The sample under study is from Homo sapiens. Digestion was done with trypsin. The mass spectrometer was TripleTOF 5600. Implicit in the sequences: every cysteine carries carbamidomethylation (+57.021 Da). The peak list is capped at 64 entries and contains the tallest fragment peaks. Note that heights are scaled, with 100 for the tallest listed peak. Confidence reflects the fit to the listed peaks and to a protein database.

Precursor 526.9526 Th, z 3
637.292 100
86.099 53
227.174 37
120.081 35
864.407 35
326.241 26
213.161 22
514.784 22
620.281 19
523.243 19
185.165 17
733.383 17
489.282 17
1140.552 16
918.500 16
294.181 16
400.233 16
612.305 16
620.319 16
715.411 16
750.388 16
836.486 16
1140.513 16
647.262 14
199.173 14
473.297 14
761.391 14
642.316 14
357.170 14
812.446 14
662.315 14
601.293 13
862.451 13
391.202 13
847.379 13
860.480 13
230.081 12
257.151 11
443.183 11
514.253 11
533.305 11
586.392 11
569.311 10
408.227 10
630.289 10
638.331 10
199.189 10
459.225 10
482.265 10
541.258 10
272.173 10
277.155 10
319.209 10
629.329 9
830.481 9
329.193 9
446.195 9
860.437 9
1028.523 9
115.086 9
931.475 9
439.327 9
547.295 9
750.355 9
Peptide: LLVIFENINDNFK - very high, 99%
Modified residues: none | Intensity explained: 47% | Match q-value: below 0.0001 | Residues whose order the peaks leave open: F12-K13
Annotated peaks: [(86.099, "imm L/I"), (120.081, "imm F"), (185.165, "LV-CO internal"), (213.161, "LV internal"), (227.174, "b2"), (277.155, "y2-NH3"), (294.181, "y2"), (326.241, "b3"), (391.202, "y3-NH3"), (408.227, "y3"), (439.327, "b4"), (523.243, "y4"), (586.392, "b5"), (637.292, "y5"), (733.383, "y12++"), (750.388, "y6"), (812.446, "b7-NH3"), (847.379, "y7-NH3"), (864.407, "y7"), (1140.513, "y9")]